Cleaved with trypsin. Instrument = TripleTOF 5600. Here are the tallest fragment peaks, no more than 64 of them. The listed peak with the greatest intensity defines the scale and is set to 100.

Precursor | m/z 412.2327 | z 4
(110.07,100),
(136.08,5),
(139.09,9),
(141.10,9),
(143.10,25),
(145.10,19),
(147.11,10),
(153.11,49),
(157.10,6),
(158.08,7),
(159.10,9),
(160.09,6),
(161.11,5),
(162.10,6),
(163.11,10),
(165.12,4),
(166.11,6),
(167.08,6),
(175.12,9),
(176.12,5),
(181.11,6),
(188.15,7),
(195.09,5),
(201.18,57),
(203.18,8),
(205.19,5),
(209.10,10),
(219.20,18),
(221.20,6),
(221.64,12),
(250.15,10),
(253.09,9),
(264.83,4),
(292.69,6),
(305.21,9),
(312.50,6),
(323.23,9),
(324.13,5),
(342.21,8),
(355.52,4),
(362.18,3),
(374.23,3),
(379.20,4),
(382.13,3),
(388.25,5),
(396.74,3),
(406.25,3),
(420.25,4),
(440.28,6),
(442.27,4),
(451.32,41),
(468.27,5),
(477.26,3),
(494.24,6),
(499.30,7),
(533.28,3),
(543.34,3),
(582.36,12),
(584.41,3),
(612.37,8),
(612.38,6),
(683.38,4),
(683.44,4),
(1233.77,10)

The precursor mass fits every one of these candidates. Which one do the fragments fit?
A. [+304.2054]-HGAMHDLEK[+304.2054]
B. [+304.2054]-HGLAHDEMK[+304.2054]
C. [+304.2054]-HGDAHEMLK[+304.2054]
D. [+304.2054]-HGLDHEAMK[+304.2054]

B
Ion matches (b and y): 5 for A, 10 for B, 5 for C and 8 for D.

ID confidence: 90%
Labelled peaks:
110.07  immonium H
451.32  y1+
221.64  b1++
582.36  y2+
250.15  b2++
342.21  b4++
499.30  b2+
612.38  b3+
312.50  b6+++
324.13  int(AHD)
442.27  b1+
355.52  b7+++
382.13  int(HDE)